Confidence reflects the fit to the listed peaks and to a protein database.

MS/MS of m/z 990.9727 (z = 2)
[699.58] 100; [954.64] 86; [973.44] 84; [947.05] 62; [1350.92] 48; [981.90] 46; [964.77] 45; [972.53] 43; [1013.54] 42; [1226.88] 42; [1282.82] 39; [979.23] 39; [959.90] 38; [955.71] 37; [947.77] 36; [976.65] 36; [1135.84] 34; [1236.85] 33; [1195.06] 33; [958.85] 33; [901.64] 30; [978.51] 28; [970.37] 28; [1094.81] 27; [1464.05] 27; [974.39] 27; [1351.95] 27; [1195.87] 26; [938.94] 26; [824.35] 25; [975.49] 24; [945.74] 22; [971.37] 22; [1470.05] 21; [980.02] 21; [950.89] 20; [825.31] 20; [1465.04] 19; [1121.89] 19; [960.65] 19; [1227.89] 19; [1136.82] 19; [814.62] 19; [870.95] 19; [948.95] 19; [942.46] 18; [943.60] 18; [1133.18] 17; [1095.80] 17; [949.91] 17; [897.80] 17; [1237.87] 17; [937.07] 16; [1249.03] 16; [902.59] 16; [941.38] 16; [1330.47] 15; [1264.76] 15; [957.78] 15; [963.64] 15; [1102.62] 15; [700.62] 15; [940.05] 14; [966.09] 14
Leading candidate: GM(+15.99)EALLNTFSSDPDVNVR (0.90)
PTMs: oxidation on M2
Elemental formula: C83H133N23O31S
Theoretical neutral mass: 1979.9259 Da
Backbone bonds with an ion: 7 of 17
Measured neutral mass: 1979.931 Da
Residues the ladder does not order: G1-L5, F9-S10, P13-R18
Explained peaks: 699.58: y6, 814.62: y7 +D, 901.64: y8 +S, 1135.84: y10 +FS, 1236.85: y11 +T, 1350.92: y12 +N, 1464.05: y13 +L, 1282.82: b12, 976.65: b9-NH3, 1264.76: b12-H2O, 981.90: precursor-H2O 2+, 700.62: y6 iso1, 902.59: y8 iso1, 1136.82: y10 iso1, 1237.87: y11 iso1, 1351.95: y12 iso1, 1465.04: y13 iso1

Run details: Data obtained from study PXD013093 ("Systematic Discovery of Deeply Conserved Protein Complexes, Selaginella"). The specimen is from Selaginella moellendorffii. Peptides were produced with trypsin as the protease. What were the spectra measured on? Orbitrap Fusion Lumos. Fragments were measured at unit resolution, so match them within 0.5 m/z.